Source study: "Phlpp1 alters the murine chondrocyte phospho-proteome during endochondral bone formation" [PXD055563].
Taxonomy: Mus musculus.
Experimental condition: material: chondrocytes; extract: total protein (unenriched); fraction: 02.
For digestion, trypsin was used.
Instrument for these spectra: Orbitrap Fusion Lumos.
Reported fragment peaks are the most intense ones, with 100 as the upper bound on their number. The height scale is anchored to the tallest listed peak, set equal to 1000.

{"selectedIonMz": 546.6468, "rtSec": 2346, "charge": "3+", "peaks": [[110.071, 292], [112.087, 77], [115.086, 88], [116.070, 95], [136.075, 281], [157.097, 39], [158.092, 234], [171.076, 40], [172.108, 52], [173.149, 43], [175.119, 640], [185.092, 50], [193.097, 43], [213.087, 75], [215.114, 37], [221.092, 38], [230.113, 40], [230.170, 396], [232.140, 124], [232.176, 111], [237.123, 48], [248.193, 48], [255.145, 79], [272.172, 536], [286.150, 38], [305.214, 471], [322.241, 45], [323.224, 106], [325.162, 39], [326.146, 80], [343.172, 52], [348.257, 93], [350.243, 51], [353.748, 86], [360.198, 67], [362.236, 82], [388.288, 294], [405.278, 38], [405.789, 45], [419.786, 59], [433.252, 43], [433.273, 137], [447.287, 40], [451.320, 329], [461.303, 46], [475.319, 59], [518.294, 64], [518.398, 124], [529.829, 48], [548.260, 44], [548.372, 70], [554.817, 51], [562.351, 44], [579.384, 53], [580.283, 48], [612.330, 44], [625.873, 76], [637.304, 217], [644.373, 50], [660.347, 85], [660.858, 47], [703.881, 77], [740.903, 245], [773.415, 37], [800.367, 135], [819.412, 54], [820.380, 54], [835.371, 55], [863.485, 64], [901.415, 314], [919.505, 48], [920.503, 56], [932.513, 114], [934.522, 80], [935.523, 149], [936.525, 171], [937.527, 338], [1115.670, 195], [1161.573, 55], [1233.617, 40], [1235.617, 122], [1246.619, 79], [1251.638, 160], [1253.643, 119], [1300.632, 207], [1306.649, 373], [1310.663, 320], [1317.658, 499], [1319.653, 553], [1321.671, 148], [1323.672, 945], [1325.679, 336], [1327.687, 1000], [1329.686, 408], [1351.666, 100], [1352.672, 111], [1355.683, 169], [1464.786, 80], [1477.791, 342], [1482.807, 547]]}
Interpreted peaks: imm(R-NH3) at 112.087 | imm(Y) at 136.075 | y1-NH3 at 158.092 | y1 at 175.119 | y2-NH3 at 215.114 | y2 at 232.140 | intact tag at 305.214 | y3-NH3 at 343.172 | y3 at 360.198 | b2++ at 419.786 | b4++ at 529.829 | y5 at 580.283 | y6 at 637.304 | y7 at 800.367 | y8 at 901.415 | b5 at 1115.670
Sequences that fit:
* (+304.21)-K(+304.21)TYGGYQGR (99%)
PTMs: a TMTpro tag on the N-terminus and a TMTpro tag on K1
Theoretical neutral mass: 1636.9182 Da
Mass error: +0.2 ppm
Cleavages seen: 8 of 8
Protein: Hyaluronan and proteoglycan link protein 1 (Hapln1, Q9QUP5)
Organism: Mus musculus